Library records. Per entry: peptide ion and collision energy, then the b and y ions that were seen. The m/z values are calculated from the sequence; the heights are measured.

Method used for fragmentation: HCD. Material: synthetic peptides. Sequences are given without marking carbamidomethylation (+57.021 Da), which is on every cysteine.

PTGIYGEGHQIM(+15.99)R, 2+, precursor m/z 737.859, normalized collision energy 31
175.119: 240 y1;
199.108: 310 b2;
256.129: 799 b3;
322.154: 130 y2;
369.213: 729 b4;
435.238: 140 y3;
472.224: 30 y8(2+);
532.277: 250 b5;
553.756: 300 y9(2+);
563.297: 210 y4;
589.298: 40 b6;
610.298: 90 y10(2+);
638.809: 519 y11(2+);
689.333: 420 y12(2+);
700.356: 160 y5;
718.341: 90 b7;
757.377: 470 y6;
886.420: 140 y7;
912.421: 140 b9;
943.441: 869 y8;
1040.480: 90 b10;
1106.505: 999 y9;
1153.564: 70 b11;
1219.589: 70 y10;
1276.610: 180 y11;
1300.599: 50 b12;
1377.658: 60 y12

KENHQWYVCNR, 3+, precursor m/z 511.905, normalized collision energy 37
175.119: 280 y1;
255.127: 200 b4(2+);
258.145: 50 b2;
289.162: 110 y2;
319.156: 120 b5(2+);
356.166: 40 y5(2+);
412.196: 40 b6(2+);
449.193: 649 y3;
493.728: 40 b7(2+);
509.247: 310 b4;
548.261: 939 y4;
581.764: 50 y8(2+);
637.305: 180 b5;
703.307: 20 y10(2+);
711.324: 999 y5;
823.385: 60 b6;
897.404: 519 y6;
1025.462: 130 y7

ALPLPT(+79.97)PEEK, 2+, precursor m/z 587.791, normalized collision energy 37
147.113: 90 y1;
185.128: 180 b2;
276.155: 200 y2;
282.181: 140 b3;
390.662: 440 y6(2+);
405.198: 20 y3;
447.204: 30 y7(2+);
495.731: 60 y8(2+);
502.251: 999 y4;
780.318: 749 y6;
990.454: 100 y8

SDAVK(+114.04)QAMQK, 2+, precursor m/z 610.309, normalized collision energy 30
147.113: 350 y1;
203.066: 320 b2;
274.103: 959 b3;
275.171: 200 y2;
373.172: 130 b4;
406.212: 270 y3;
424.226: 250 y6(2+);
473.761: 360 y7(2+);
477.249: 290 y4;
509.279: 300 y8(2+);
566.793: 70 y9(2+);
605.308: 440 y5;
615.310: 130 b5;
743.368: 90 b6;
814.405: 190 b7;
847.445: 999 y6;
945.446: 80 b8;
946.514: 250 y7;
1017.551: 140 y8;
1073.504: 50 b9

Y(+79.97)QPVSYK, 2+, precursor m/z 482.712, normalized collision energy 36
147.113: 340 y1;
297.168: 20 y5(2+);
310.176: 270 y2;
372.096: 130 b2;
397.208: 759 y3;
496.277: 150 y4;
593.329: 999 y5

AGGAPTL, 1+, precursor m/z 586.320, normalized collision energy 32
129.066: 10 b2;
186.087: 150 b3;
233.150: 130 y2;
257.124: 100 b4;
330.202: 999 y3;
354.177: 50 b5;
401.239: 30 y4;
455.225: 30 b6

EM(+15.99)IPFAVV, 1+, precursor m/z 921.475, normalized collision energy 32
217.155: 50 y2;
277.085: 919 b2;
288.192: 50 y3;
390.169: 420 b3;
435.260: 40 y4;
487.222: 20 b4;
532.313: 999 y5;
634.291: 40 b5;
645.397: 160 y6;
705.328: 240 b6;
804.396: 160 b7

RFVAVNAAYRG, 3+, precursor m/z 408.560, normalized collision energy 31
232.140: 50 y2;
237.645: 10 b4(2+);
287.179: 20 b5(2+);
304.177: 50 b2;
379.719: 20 b7(2+);
395.204: 490 y3;
403.245: 210 b3;
466.241: 440 y4;
474.282: 999 b4;
537.278: 330 y5;
573.351: 280 b5;
651.321: 310 y6;
687.394: 200 b6;
750.389: 20 y7;
758.431: 20 b7

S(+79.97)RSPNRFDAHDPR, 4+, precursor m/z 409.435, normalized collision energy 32
175.119: 130 y1;
262.632: 60 y4(2+);
272.172: 999 y2;
298.151: 60 y5(2+);
387.199: 30 y3;
429.199: 10 y7(2+);
507.249: 400 y8(2+);
520.719: 30 b8(2+);
524.258: 30 y4;
556.238: 10 b9(2+)